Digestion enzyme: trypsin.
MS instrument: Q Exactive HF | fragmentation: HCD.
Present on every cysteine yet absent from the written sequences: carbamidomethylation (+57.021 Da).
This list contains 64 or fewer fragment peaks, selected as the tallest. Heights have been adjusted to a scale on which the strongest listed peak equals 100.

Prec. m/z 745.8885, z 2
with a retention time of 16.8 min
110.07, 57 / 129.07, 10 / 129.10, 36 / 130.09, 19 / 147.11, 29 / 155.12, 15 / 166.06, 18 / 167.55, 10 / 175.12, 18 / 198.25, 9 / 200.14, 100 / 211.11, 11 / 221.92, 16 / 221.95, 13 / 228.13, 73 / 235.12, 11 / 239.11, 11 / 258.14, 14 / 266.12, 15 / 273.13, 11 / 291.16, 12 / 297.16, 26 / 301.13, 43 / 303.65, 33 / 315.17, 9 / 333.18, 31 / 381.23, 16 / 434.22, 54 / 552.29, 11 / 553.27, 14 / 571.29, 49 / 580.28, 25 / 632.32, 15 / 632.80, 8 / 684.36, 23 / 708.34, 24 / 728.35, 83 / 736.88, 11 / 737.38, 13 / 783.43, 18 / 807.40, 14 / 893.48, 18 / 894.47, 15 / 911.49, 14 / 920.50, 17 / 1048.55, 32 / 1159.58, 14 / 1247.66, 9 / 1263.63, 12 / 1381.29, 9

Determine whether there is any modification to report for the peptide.
No modifications to list.

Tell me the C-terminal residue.
K = lysine.

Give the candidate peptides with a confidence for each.
* NLSQHQVIHTGEK (secure, 99%)

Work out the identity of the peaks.
* 110.07 = Imm-H
* 129.10 = y1-H2O+
* 130.09 = y1-NH3+
* 147.11 = y1+
* 200.14 = a2+
* 211.11 = b2-NH3+
* 228.13 = b2+
* 239.11 = HT internal
* 258.14 = y2-H2O+
* 266.12 = QH internal
* 297.16 = b3-H2O+
* 315.17 = b3+
* 333.18 = y3+
* 434.22 = y4+
* 552.29 = a5+
* 553.27 = y5-H2O+
* 571.29 = y5+
* 580.28 = b5+
* 632.32 = y11++
* 684.36 = y6+
* 708.34 = b6+
* 736.88 = precursor-H2O++
* 737.38 = precursor-NH3++
* 783.43 = y7+
* 807.40 = b7+
* 893.48 = y8-H2O+
* 894.47 = y8-NH3+
* 911.49 = y8+
* 920.50 = b8+
* 1048.55 = y9+
* 1159.58 = y10-NH3+
* 1263.63 = y11+

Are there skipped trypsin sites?
Missed cleavages: none.

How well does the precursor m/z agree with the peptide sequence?
The theoretical m/z is 745.8891, which gives an error of -0.9 ppm.

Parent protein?
Zinc finger protein 689 (ZNF689, Q96CS4, Homo sapiens), residues 219 to 231.

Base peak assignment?
The signal at m/z 200.14 corresponds to a2+, namely the first 2 residues (NL), charge 1+, minus CO.